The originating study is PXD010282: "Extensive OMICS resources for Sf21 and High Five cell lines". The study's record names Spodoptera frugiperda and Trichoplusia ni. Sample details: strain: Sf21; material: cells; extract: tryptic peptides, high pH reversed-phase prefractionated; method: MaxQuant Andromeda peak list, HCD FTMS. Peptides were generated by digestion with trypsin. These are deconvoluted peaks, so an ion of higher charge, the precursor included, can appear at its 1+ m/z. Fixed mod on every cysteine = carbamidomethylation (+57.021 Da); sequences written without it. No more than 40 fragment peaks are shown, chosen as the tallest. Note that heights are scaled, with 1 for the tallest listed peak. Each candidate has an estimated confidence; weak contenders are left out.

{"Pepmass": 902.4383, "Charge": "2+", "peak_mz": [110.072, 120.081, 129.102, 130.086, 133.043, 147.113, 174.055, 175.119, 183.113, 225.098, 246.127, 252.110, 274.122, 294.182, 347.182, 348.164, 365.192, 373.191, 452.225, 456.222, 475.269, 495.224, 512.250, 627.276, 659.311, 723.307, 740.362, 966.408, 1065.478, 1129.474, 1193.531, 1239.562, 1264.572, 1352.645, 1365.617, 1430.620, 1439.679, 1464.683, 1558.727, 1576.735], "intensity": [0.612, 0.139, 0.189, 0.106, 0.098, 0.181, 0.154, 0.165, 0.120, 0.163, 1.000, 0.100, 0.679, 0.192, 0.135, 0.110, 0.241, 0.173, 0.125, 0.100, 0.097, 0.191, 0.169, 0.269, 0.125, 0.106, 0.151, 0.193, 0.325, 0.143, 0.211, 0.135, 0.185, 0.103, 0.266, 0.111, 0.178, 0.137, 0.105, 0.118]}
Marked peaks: 110.072 (immonium H); 120.081 (immonium F); 129.102 (y1-H2O); 130.086 (y1-NH3); 147.113 (y1); 225.098 (int HS); 252.110 (int NH); 294.182 (y2); 347.182 (b3-H2O); 348.164 (b3-NH3); 365.192 (b3); 452.225 (b4); 495.224 (y3-NH3); 512.250 (y3); 627.276 (y4); 740.362 (y5); 1239.562 (y9); 1352.645 (y10); 1439.679 (y11); 1558.727 (y12-H2O); 1576.735 (y12)
ID: LNHSLNEQQIDW[Dioxidation]FK
Assignment confidence: good
Modified residues: dioxidation on W12
Monoisotopic mass: 1802.8588 Da
Intensity explained: 46%
Species: Spodoptera frugiperda
Precursor neutral mass: 1802.862 Da
Residues the ladder does not order: L1-N2, N6-Q9